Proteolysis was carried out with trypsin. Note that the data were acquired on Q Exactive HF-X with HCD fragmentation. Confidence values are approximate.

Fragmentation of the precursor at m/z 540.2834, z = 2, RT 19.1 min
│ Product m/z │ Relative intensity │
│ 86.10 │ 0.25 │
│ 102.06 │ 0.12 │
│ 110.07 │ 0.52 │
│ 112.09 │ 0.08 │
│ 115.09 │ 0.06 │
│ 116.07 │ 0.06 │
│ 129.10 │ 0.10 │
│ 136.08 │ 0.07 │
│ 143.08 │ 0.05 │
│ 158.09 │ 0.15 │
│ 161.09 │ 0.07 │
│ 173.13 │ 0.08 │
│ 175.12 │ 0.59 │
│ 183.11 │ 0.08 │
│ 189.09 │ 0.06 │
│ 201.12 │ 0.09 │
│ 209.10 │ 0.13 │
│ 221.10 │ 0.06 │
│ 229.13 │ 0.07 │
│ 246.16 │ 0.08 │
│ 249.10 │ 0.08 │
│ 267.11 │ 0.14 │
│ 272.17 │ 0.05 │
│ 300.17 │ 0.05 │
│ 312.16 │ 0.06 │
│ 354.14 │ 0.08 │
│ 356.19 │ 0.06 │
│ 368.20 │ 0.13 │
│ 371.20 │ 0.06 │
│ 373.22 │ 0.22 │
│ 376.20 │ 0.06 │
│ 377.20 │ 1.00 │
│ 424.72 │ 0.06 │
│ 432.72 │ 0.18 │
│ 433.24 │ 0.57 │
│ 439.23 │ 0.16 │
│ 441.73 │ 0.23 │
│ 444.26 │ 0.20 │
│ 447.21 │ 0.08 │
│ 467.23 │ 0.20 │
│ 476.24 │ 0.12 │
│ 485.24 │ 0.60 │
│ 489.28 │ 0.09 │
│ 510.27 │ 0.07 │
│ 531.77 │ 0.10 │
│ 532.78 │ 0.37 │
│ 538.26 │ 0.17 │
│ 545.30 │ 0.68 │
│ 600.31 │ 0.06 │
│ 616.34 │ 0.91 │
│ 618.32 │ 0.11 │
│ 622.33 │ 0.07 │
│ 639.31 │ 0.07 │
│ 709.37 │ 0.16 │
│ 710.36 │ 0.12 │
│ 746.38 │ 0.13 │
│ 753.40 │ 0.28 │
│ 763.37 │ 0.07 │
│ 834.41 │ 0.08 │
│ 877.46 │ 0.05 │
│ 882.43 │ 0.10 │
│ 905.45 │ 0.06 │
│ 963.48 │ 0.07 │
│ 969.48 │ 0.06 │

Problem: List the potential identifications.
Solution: VDRSAAYAAR - 0.99

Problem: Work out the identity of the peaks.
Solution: y1 = 175.12; y2 = 246.16; y6 = 622.33; y7 = 709.37; y8^2+ = 433.24; b3 = 371.20; b6 = 600.31; b7 = 763.37; b8 = 834.41; b9 = 905.45; y1-17 = 158.09; y2-17 = 229.13; y3-17 = 300.17; y8-17^2+ = 424.72; precursor-17^2+ = 531.77; R-17 immonium = 112.09; Y immonium = 136.08

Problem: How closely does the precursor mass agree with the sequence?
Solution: From the calculated m/z, 540.2833, an error of +0.3 ppm follows.

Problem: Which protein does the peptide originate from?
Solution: S-adenosylmethionine synthase isoform type-1 (MAT1A, Q00266), residues 290 to 299; it is shared, with other genes numbering 1.

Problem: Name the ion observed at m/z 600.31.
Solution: That peak, m/z 600.31, is b6: the first 6 residues (VDRSAA), charge 1+.